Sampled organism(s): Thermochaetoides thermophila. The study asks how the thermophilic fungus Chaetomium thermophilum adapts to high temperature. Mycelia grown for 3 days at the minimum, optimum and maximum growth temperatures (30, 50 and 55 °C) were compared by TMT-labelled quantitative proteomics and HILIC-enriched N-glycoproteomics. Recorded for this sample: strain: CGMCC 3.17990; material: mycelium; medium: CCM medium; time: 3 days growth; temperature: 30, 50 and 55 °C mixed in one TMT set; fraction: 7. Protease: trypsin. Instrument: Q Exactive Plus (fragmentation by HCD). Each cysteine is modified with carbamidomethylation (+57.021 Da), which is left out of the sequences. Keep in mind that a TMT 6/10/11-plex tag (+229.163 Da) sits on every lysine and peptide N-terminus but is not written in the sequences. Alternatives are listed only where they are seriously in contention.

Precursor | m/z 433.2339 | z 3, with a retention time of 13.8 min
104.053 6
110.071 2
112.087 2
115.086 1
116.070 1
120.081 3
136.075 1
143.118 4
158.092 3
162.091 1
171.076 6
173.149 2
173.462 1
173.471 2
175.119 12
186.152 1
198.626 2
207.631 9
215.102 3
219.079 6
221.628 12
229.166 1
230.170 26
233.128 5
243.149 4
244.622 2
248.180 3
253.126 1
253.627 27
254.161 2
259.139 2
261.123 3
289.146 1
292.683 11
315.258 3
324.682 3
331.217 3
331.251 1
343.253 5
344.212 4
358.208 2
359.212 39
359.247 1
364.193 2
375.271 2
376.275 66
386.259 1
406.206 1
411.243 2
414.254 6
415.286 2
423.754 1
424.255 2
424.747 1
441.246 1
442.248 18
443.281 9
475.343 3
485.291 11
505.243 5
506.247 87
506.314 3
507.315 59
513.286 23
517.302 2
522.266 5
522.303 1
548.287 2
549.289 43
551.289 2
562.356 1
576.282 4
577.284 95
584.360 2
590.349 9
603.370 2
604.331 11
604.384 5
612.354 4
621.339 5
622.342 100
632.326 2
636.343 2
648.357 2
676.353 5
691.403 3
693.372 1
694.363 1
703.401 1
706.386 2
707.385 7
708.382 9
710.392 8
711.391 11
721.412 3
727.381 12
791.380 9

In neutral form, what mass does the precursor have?
The neutral mass is 1296.680 Da, from (m/z − 1.00728) × 3.

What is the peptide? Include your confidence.
EM[Oxidation]AVDMK
Conf.: 99%

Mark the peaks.
y1 (376.275), y2 (507.315), y2²⁺ (254.161), y3 (622.342), y4 (721.412), b1 (359.212), b2 (506.247), b3 (577.284), b4 (676.353), b5 (791.380), y1-NH3 (359.247), y3-H2O (604.331), y4-H2O (703.401), b2-CH4SO (442.248), b3-CH4SO (513.286), b4-CH4SO (612.354), b5-CH4SO (727.381), a1 (331.217), a3 (549.289), a4 (648.357), int. VD (215.102), int. M[Oxidation]A (219.079), imm(M) (104.053), tag ion (230.170)